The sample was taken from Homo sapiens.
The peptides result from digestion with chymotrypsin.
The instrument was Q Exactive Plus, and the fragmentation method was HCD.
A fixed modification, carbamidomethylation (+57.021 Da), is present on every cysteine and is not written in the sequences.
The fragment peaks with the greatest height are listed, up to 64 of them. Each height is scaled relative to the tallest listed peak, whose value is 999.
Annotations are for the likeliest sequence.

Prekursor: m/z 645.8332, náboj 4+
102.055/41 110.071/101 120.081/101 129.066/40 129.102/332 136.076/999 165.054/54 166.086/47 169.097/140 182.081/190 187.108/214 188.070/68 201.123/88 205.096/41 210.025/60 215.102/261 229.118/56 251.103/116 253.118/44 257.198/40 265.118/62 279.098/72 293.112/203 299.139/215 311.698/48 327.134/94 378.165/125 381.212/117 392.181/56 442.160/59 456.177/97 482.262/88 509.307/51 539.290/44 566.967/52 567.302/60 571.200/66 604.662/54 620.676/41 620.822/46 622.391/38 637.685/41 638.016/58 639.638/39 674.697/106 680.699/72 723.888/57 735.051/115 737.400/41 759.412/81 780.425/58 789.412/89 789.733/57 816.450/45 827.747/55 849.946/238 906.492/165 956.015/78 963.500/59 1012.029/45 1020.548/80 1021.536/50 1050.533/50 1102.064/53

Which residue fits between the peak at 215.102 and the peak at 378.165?
The distance between the peaks is 163.063, which fits the residue mass of tyrosine (Y), 163.063.

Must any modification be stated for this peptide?
No modification to report.

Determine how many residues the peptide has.
Its length is 22 residues.

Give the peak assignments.
182.081: y(1) +Y, 253.118: y(2) +A, 381.212: y(3) +K, 509.307: y(4) +K, 622.391: y(5) +I, 311.698: y(5)++, 963.500: y(8) +PED, 482.262: y(8)++, 1050.533: y(9) +S, 849.946: y(15)++, 566.967: y(15)+++, 906.492: y(16)++ +L, 604.662: y(16)+++, 956.015: y(17)++ +V, 637.685: y(17)+++, 1020.548: y(18)++ +E, 680.699: y(18)+++, 1102.064: y(19)++ +Y, 735.051: y(19)+++, 789.412: y(20)+++ +Y, 827.747: y(21)+++ +D, 215.102: b(2) +VD, 378.165: b(3) +Y, 620.822: y(11)-H2O++, 1012.029: y(18)-NH3++, 187.108: a(2), 201.123: internal-EV-CO, 229.118: internal-EV, 251.103: internal-DY-CO, 257.198: internal-KK, 265.118: internal-YE-CO, 279.098: internal-DY, 293.112: internal-YE, 299.139: internal-YY-CO, 327.134: internal-YY, 392.181: internal-YEV, 442.160: internal-DYY, 456.177: internal-YYE, 571.200: internal-DYYE, 102.055: Imm-E, 110.071: Imm-H, 136.076: Imm-Y, 567.302: y(15)+++ iso1, 638.016: y(17)+++ iso1

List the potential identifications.
VDYYEVLGVQRHASPEDIKKAY
Est. probability: 99%
Alternatives: none found

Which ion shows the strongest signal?
The ion observed at m/z 136.076 is Imm-Y. It represents the immonium ion of tyrosine.

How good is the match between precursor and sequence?
That is an error of +0.7 ppm, since the calculated m/z is 645.8328.

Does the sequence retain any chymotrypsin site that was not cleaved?
Uncut after Y3, Y4 and L7; total 3.

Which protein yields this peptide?
DnaJ homolog subfamily B member 6 (DNAJB6, O75190), residues 2 to 23.